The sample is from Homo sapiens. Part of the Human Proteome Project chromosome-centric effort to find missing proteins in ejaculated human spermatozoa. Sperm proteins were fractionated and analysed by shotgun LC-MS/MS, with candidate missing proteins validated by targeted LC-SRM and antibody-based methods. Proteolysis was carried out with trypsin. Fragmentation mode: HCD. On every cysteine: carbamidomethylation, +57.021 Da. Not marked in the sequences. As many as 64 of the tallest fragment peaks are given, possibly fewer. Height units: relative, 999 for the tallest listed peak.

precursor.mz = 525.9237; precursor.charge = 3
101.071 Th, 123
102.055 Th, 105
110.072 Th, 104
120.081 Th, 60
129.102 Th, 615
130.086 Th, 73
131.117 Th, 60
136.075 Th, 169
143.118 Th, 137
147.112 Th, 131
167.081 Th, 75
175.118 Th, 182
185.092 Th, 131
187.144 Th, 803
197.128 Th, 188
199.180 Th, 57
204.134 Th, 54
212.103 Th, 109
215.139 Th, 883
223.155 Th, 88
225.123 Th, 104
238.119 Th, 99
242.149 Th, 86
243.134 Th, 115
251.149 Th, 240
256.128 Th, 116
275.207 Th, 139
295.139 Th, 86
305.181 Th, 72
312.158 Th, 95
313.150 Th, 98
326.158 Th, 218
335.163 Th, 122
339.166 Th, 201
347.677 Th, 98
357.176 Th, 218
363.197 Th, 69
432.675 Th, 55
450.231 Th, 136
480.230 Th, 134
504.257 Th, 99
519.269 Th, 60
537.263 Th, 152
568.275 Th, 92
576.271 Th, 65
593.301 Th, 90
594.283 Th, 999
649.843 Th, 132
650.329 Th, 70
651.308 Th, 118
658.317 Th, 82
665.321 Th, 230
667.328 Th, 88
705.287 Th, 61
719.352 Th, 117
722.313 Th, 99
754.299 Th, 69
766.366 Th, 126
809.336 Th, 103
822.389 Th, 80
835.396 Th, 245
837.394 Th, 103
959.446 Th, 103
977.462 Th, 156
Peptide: ELPSATPNTAGSSSTR [0.99]
Monoisotopic mass: 1574.7536 Da
Precursor mass error: -2.8 ppm
Explained intensity: 44%
Bonds covered: 9 of 15
Protein: Protein MENT (MENT, Q9BUN1)
Location: 123-138
Protein's organism: Homo sapiens
Order not shown by the fragments: E1-L2, P3-T6, P7-N8, S14-T15
Interpreted peaks:
ion	m/z
y1	175.12
y3	363.20
y4	450.23
y5	537.26
y6	594.28
y7	665.32
y8	766.37
y10	977.46
y14++	667.33
b2	243.13
y6-H2O	576.27
y10-H2O	959.45
y10-H2O++	480.23
y14-H2O++	658.32
b2-H2O	225.12
a1	102.06
a2	215.14
internal-PSA-H2O	238.12
internal-PSA	256.13
internal-TPN-H2O	295.14
internal-TPN	313.15
internal-PSAT	357.18
internal-PSATPN	568.28